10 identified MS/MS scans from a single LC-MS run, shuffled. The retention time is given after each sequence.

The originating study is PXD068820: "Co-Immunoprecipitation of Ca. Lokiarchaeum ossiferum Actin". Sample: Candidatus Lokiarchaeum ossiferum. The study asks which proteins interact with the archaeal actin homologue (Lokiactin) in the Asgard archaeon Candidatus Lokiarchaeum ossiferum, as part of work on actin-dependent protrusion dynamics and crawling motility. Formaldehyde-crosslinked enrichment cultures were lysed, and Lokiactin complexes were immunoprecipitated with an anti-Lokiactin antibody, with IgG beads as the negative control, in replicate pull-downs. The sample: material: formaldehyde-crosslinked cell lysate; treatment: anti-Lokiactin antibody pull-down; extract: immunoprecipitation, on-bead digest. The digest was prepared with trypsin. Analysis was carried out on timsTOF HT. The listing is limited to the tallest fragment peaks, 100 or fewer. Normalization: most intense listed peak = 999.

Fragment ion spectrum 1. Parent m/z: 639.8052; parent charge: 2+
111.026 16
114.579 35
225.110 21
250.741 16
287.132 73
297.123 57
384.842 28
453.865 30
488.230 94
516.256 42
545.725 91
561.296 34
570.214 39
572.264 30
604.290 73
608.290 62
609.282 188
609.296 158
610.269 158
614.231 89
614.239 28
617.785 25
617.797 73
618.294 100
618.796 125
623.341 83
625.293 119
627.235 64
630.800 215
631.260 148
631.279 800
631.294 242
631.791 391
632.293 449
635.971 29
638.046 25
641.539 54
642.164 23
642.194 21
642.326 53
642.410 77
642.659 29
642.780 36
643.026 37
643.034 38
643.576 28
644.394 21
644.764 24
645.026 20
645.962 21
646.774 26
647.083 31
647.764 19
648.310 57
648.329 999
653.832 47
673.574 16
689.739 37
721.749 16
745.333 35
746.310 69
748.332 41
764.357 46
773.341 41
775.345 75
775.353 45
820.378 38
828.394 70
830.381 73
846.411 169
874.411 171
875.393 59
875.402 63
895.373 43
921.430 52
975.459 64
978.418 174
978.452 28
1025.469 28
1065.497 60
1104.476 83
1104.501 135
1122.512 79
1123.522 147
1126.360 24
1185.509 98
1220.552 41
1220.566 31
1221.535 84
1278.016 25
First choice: RGSGGTDSGVTER
How sure: very strong
Interpreted peaks: 561.296 [y5] | 648.329 [y6] | 921.430 [y9] | 978.452 [y10] | 1065.497 [y11] | 1122.512 [y12] | 516.256 [b6] | 631.279 [b7] | 775.345 [b9] | 874.411 [b10] | 975.459 [b11] | 488.230 [b11++] | 1104.501 [b12] | 287.132 [y2-NH3] | 745.333 [y7-H2O] | 846.411 [y8-H2O] | 630.800 [parent-H2O++] | 631.294 [parent-NH3++]
Retention time: 11.0 min

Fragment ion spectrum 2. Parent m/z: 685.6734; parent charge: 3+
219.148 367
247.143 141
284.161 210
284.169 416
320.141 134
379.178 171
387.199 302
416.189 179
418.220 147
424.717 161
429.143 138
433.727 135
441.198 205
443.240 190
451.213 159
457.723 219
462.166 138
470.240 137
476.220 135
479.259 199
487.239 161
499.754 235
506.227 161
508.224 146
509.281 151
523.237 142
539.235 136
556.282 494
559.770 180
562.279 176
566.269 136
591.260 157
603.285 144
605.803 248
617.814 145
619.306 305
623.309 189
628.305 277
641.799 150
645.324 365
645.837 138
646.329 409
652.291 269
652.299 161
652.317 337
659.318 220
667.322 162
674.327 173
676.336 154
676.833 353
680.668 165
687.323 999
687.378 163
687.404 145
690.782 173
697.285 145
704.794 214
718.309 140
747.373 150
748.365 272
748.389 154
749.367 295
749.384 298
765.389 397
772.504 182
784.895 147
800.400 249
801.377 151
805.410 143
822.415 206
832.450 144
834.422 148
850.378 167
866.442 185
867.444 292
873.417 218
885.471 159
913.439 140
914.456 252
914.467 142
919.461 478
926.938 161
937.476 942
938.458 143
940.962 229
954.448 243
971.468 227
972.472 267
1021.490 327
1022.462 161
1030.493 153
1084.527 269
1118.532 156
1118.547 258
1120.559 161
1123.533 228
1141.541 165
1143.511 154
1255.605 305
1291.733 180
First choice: ALQSHDLTAFGNLMNASHK
How sure: very strong
Interpreted peaks: 284.169 [y2] | 556.282 [y5] | 687.323 [y6] | 800.400 [y7] | 914.456 [y8] | 457.723 [y8++] | 971.468 [y9] | 1118.547 [y10] | 559.770 [y10++] | 652.299 [b6] | 765.389 [b7] | 866.442 [b8] | 433.727 [b8++] | 937.476 [b9] | 1084.527 [b10] | 1141.541 [b11] | 1255.605 [b12] | 628.305 [b12++] | 954.448 [y9-NH3] | 926.938 [y17-H2O++] | 747.373 [b7-H2O] | 748.365 [b7-NH3] | 424.717 [b8-H2O++] | 919.461 [b9-H2O] | 1123.533 [b11-H2O] | 562.279 [b11-H2O++] | 619.306 [b12-H2O++] | 676.336 [b13-NH3++] | 972.472 [y9 M+1]
Retention time: 44.0 min

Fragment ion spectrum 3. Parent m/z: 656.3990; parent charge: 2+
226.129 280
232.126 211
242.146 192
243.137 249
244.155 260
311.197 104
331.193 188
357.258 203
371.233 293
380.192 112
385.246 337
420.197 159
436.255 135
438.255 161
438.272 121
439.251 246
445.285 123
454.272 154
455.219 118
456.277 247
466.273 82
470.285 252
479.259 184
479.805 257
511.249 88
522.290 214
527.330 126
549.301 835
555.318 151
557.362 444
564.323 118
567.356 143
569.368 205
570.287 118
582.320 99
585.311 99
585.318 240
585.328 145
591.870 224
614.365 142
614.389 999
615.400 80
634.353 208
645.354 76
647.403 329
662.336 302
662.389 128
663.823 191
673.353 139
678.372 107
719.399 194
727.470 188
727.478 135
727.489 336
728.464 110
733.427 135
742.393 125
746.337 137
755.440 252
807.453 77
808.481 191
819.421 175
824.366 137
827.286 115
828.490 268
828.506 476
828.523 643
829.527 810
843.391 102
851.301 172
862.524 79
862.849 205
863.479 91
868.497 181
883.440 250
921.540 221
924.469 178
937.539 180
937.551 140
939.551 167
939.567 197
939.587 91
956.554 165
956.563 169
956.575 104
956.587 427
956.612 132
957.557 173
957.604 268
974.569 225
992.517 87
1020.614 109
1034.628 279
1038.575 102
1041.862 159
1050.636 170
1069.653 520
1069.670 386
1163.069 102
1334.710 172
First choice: ELLQTIGISIPK
How sure: very strong
Interpreted peaks: 557.362 [y5] | 614.389 [y6] | 727.470 [y7] | 828.523 [y8] | 956.575 [y9] | 1069.670 [y10] | 591.870 [y11++] | 243.137 [b2] | 585.328 [b5] | 755.440 [b7] | 868.497 [b8] | 939.551 [y9-NH3] | 470.285 [y9-NH3++] | 466.273 [b4-H2O] | 937.539 [b9-H2O] | 1050.636 [b10-H2O] | 647.403 [parent-H2O++] | 371.233 [internal-IGIS] | 385.246 [internal-TIGI]
Retention time: 54.2 min

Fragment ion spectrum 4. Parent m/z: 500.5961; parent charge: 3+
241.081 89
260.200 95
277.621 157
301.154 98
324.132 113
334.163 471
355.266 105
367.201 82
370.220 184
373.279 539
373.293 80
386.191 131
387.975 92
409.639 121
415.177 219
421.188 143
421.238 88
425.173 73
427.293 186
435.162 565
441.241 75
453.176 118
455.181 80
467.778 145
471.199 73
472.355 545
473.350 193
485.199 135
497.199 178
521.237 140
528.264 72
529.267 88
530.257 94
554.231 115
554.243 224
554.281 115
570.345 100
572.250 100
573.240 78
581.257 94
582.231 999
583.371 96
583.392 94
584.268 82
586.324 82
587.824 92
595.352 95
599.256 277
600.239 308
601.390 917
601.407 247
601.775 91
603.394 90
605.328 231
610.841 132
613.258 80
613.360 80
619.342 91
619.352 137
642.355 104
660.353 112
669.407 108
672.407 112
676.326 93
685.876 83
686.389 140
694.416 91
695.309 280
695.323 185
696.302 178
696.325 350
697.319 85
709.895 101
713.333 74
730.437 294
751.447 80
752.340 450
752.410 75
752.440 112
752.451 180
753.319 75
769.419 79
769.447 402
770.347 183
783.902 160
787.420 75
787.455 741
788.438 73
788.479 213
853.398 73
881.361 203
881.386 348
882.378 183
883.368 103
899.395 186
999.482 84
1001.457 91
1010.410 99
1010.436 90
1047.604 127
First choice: EDAHFIGEEVLLK
How sure: very strong
Interpreted peaks: 260.200 [y2] | 373.279 [y3] | 472.355 [y4] | 601.390 [y5] | 730.437 [y6] | 787.455 [y7] | 1047.604 [y9] | 685.876 [y12++] | 453.176 [b4] | 600.239 [b5] | 713.333 [b6] | 770.347 [b7] | 899.395 [b8] | 583.371 [y5-H2O] | 769.447 [y7-H2O] | 619.352 [y11-H2O++] | 435.162 [b4-H2O] | 582.231 [b5-H2O] | 695.309 [b6-H2O] | 752.340 [b7-H2O] | 881.386 [b8-H2O] | 1010.410 [b9-H2O] | 572.250 [a5] | 324.132 [internal-DAH] | 471.199 [internal-DAHF]
Retention time: 46.2 min

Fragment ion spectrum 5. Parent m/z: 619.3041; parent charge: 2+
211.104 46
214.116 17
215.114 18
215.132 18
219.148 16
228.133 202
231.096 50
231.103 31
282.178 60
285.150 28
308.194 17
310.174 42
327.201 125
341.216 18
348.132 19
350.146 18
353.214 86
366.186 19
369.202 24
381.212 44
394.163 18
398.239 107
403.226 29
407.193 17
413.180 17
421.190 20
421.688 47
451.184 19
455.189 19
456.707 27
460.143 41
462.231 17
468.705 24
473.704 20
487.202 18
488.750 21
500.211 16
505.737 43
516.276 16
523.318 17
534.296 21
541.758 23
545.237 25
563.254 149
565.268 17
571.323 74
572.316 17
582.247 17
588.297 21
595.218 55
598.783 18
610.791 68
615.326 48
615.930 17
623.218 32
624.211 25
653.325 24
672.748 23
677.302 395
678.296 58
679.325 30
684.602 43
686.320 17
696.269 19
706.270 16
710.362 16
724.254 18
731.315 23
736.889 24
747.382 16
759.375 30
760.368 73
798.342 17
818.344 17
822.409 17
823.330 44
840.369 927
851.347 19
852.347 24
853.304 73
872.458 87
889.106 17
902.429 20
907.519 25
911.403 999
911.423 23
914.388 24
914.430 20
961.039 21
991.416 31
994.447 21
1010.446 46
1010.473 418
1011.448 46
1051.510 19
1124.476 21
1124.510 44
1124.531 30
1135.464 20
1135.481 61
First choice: LNVAYNC(cam)IDR
How sure: very strong
Interpreted peaks: 403.226 [y3] | 563.254 [y4] | 677.302 [y5] | 840.369 [y6] | 911.403 [y7] | 1010.473 [y8] | 505.737 [y8++] | 1124.510 [y9] | 228.133 [b2] | 327.201 [b3] | 398.239 [b4] | 823.330 [y6-NH3] | 211.104 [b2-NH3] | 310.174 [b3-NH3] | 381.212 [b4-NH3] | 818.344 [b7-NH3] | 610.791 [parent-NH3++] | 214.116 [internal-NV]
Retention time: 33.1 min

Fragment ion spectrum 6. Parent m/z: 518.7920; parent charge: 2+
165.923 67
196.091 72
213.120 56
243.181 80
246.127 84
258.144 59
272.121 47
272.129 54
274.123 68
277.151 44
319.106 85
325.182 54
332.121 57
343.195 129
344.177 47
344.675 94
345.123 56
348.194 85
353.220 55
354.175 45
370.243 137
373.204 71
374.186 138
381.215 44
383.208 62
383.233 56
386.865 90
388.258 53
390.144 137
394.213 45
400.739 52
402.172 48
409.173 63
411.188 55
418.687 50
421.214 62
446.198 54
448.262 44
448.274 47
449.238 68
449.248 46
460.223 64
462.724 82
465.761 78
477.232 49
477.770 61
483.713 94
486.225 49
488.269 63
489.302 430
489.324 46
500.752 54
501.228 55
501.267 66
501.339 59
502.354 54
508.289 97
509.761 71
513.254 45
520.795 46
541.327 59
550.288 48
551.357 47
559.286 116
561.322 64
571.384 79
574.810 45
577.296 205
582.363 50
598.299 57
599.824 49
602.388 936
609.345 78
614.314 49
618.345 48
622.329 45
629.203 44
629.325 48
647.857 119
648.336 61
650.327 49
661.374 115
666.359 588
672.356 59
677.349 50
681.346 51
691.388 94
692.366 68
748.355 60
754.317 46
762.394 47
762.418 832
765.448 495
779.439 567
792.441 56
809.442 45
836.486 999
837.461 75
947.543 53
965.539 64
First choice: AEAYLTQIK
How sure: very strong
Interpreted peaks: 388.258 [y3] | 489.302 [y4] | 602.388 [y5] | 765.448 [y6] | 383.233 [y6++] | 836.486 [y7] | 965.539 [y8] | 272.121 [b3] | 370.243 [y3-H2O] | 343.195 [internal-LTQ] | 348.194 [internal-AYL] | 449.238 [internal-AYLT] | 477.232 [internal-EAYL]
Retention time: 32.7 min

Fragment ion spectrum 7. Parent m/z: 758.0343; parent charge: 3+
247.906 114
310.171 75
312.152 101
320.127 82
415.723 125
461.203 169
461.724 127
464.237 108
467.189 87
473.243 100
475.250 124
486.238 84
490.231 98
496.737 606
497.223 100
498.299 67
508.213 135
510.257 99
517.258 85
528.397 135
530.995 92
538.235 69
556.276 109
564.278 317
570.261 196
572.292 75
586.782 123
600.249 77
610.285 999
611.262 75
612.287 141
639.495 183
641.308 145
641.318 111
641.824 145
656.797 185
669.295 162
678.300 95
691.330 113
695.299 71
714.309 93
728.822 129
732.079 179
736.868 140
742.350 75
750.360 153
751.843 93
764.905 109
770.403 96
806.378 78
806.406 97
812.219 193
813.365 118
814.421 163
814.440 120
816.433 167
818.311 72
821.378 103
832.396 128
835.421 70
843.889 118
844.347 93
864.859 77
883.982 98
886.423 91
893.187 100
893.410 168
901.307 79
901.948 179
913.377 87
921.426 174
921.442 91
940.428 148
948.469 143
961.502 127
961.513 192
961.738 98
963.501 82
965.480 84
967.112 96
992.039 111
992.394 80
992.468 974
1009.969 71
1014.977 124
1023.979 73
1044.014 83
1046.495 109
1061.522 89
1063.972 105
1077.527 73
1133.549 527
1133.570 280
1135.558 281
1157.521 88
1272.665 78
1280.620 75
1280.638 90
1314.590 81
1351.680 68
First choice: HELTEPVDAFGDFIDIYYK
How sure: very strong
Interpreted peaks: 310.171 [y2] | 473.243 [y3] | 814.440 [y6] | 961.502 [y7] | 1133.549 [y9] | 1280.620 [y10] | 1351.680 [y11] | 610.285 [b5] | 806.406 [b7] | 921.426 [b8] | 992.468 [b9] | 496.737 [b9++] | 570.261 [b10++] | 843.889 [b15++] | 320.127 [internal-FGD] | 467.189 [internal-FGDF]
Retention time: 63.9 min

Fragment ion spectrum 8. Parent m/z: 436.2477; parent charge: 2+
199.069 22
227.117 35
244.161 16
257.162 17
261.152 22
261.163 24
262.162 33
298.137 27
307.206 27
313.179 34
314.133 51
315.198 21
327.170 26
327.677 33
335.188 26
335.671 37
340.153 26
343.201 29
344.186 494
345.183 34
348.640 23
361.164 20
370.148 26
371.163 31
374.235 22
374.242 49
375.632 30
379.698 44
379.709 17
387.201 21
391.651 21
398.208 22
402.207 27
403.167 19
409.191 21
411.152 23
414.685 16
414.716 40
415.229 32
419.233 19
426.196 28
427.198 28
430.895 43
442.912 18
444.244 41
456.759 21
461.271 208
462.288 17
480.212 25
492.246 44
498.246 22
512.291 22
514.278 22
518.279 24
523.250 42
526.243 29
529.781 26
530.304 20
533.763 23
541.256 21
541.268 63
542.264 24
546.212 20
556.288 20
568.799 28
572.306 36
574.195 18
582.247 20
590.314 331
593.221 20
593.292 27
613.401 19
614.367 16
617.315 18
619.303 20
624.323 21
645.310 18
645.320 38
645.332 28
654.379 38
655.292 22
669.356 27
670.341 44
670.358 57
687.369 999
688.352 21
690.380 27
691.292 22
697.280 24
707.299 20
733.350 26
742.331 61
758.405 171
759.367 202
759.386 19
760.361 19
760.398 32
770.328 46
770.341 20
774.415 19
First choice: LAPESINK
How sure: very strong
Interpreted peaks: 261.152 [y2] | 374.242 [y3] | 461.271 [y4] | 590.314 [y5] | 687.369 [y6] | 344.186 [y6++] | 758.405 [y7] | 379.709 [y7++] | 498.246 [b5] | 444.244 [y4-NH3] | 572.306 [y5-H2O] | 669.356 [y6-H2O] | 670.341 [y6-NH3] | 335.188 [y6-H2O++] | 335.671 [y6-NH3++] | 298.137 [internal-APE] | 314.133 [internal-PES]
Retention time: 21.4 min

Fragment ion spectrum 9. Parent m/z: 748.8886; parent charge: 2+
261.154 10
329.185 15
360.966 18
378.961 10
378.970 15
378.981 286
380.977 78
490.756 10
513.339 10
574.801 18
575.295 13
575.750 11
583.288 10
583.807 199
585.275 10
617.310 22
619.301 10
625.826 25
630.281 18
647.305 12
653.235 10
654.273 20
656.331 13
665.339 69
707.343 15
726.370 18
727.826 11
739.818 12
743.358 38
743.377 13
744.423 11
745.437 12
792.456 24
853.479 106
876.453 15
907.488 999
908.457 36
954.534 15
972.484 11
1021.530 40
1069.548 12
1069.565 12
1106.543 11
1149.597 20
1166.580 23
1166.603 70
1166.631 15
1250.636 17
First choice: FVTQNYQEILNK
How sure: very strong
Interpreted peaks: 261.154 [y2] | 744.423 [y6] | 907.488 [y7] | 1021.530 [y8] | 1149.597 [y9] | 575.295 [y9++] | 1250.636 [y10] | 625.826 [y10++] | 617.310 [y10-NH3++]
Retention time: 40.9 min

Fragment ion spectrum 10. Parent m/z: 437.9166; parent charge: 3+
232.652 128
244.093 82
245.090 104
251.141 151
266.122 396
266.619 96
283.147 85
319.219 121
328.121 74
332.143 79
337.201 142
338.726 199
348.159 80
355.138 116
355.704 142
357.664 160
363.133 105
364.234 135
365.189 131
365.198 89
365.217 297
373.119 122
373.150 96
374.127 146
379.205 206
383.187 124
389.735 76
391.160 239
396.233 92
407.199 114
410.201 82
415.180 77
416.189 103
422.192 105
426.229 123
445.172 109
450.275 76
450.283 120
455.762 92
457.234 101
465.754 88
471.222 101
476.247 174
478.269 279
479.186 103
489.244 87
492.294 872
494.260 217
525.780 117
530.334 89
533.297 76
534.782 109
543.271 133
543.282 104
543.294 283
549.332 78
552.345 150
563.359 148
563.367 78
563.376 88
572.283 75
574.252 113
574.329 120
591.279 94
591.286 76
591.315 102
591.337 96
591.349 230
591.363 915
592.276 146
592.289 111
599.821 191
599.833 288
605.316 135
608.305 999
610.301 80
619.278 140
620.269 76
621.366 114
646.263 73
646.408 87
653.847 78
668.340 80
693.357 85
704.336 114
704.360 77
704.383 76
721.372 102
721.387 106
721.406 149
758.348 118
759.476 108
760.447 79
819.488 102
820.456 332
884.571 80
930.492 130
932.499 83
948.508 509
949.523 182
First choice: IIHQVLNEFAK
How sure: very strong
Interpreted peaks: 365.217 [y3] | 494.260 [y4] | 608.305 [y5] | 721.387 [y6] | 820.456 [y7] | 948.508 [y8] | 543.294 [y9++] | 599.833 [y10++] | 364.234 [b3] | 492.294 [b4] | 591.363 [b5] | 476.247 [y4-H2O] | 591.279 [y5-NH3] | 704.360 [y6-NH3] | 534.782 [y9-NH3++] | 591.315 [y10-NH3++] | 574.329 [b5-NH3] | 930.492 [b8-NH3] | 465.754 [b8-NH3++] | 563.367 [a5] | 373.150 [internal-NEF-H2O] | 391.160 [internal-NEF]
Retention time: 38.0 min